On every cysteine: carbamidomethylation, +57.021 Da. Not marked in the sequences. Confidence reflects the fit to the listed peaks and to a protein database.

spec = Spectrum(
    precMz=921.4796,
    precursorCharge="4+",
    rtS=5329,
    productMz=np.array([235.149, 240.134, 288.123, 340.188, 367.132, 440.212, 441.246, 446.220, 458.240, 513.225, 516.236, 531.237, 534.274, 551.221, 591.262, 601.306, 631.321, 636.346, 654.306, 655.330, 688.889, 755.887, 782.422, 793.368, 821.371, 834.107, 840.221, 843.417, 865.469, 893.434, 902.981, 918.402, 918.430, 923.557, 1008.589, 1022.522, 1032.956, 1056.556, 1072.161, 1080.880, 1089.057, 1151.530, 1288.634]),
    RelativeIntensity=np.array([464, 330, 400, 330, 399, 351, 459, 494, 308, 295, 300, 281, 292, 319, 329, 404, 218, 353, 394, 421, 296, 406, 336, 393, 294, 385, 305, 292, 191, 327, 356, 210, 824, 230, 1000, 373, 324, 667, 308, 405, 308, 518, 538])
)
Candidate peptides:
#1 ALQQPLMLIVPDVQDVYTPLETDVIVQLSECR	weak
Ions assigned:
* 551.221 = y4
* 446.220 = y7^2
* 1288.634 = y22^2
* 441.246 = b4
* 782.422 = b7
* 1008.589 = b9
* 601.306 = y10-NH3^2
* 340.188 = int(PLE)
* 440.212 = int(PDVQ)
* 654.306 = int(PDVQDV)
* 655.330 = int(PLETDV)

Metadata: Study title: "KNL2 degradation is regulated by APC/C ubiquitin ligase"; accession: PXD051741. Material from Arabidopsis thaliana was analysed. Sample details: extract: IgG bead affinity purification, in-gel tryptic digest. Protease for the digest: trypsin. For these measurements the instrument was maXis.